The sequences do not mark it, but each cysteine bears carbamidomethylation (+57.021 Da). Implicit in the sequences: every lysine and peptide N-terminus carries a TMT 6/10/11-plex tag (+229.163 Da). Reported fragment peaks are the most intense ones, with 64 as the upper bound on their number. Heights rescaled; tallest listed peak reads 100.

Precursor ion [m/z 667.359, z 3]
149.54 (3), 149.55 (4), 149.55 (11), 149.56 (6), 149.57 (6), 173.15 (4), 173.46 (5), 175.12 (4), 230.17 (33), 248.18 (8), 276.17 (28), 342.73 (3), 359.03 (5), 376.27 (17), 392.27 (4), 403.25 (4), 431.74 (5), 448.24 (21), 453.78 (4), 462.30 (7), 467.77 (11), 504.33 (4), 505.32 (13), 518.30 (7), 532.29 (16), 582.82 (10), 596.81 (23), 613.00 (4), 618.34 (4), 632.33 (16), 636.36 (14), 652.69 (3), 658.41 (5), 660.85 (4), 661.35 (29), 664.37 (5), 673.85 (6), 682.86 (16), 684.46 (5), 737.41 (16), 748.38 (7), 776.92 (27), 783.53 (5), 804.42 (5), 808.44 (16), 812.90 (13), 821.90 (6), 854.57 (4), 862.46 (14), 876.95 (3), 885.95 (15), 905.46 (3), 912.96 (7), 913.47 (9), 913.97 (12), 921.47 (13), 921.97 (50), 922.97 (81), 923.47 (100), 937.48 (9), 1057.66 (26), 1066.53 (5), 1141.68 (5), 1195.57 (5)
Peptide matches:
1) W[+31.9898]KEEEATMEK (90%)
Modified residues: dioxidation on W1 | Formula: C79[13C]12H145N16[15N]3O28S | Backbone bonds with an ion: 9 of 9 | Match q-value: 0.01 | Taxon: Chaetomium thermophilum | Precursor neutral mass: 1999.055 Da
Assigned peaks: cleaved tag at 230.17; y(1) at 376.27; b(2)²⁺ at 403.25; b(1) at 448.24; b(3)²⁺ at 467.77; y(2) at 505.32; b(4)²⁺ at 532.29; b(5)²⁺ at 596.81; b(6)²⁺ at 632.33; y(3) at 636.36; p-H2O³⁺ at 661.35; b(7)-H2O²⁺ at 673.85; b(7)²⁺ at 682.86; y(4) at 737.41; b(8)²⁺ at 748.38; y(9)²⁺ at 776.92; y(5) at 808.44; b(9)²⁺ at 812.90; y(6) at 937.48; y(7) at 1066.53; y(8) at 1195.57

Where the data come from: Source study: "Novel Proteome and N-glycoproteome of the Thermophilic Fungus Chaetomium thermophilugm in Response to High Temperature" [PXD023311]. The biological source of the sample is Thermochaetoides thermophila. The sample: strain: CGMCC 3.17990; material: mycelium; medium: CCM medium; time: 3 days growth; temperature: 30, 50 and 55 °C mixed in one TMT set; fraction: 6. The enzyme used for digestion was trypsin. Recorded with HCD fragmentation (instrument: Q Exactive Plus).